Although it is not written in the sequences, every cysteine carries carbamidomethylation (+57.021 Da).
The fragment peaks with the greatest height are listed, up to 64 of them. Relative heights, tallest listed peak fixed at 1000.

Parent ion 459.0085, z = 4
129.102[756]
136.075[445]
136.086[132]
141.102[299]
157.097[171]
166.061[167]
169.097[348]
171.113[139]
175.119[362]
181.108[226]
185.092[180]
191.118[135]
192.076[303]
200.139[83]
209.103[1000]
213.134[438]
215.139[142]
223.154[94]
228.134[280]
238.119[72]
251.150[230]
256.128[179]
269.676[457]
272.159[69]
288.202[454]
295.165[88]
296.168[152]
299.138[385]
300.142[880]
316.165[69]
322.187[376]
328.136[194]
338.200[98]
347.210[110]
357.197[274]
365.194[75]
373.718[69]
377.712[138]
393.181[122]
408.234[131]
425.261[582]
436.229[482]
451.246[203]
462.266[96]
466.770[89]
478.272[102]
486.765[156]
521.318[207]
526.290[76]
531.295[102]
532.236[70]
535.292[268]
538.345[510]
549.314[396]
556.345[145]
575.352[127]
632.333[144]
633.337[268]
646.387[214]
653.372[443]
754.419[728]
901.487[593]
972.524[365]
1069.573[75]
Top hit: AHLNIKSPAFTDLHLR
How sure: firm, 99%
Chemical formula: C83H133N25O22; Calculated mass: 1832.0057 Da; Bonds covered: 13 of 15; Protein: Apolipoprotein B-100 (APOB, P04114); Organism: Homo sapiens
Ions assigned: 141.102 (int. PA-CO), 157.097 (int. SP-CO), 169.097 (int. PA), 175.119 (y1), 181.108 (a2), 185.092 (int. SP), 200.139 (int. LN-CO), 209.103 (b2), 213.134 (y3(2+)), 223.154 (int. HL-CO), 228.134 (int. LN), 238.119 (int. SPA-H2O), 251.150 (int. HL), 256.128 (int. SPA), 269.676 (y4(2+)), 288.202 (y2), 316.165 (int. PAF), 322.187 (b3), 357.197 (y9(3+)), 365.194 (int. HLN), 373.718 (b7-H2O(2+)), 377.712 (y6(2+)), 408.234 (y3-NH3), 425.261 (y3), 436.229 (b4), 451.246 (y7(2+)), 466.770 (b9(2+)), 478.272 (int. HLNI), 486.765 (y8(2+)), 521.318 (y4-NH3), 526.290 (y9-H2O(2+)), 532.236 (int. PAFTD), 535.292 (y9(2+)), 538.345 (y4), 549.314 (b5), 653.372 (y5), 754.419 (y6), 901.487 (y7), 972.524 (y8), 1069.573 (y9)

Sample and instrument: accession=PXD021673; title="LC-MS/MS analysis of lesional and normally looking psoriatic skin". Organism(s): Homo sapiens. Punch biopsies homogenised in liquid nitrogen, SDC lysis with TCEP/chloroacetamide, trypsin digestion, SDB-RPS StageTip cleanup; nano-LC on C18 column (55 min gradient), Q Exactive Plus DDA with HCD, label-free MaxQuant quantification. The sample: material: healthy skin; clinical group: healthy volunteer. The proteins had been digested by trypsin. Precursors were fragmented using HCD.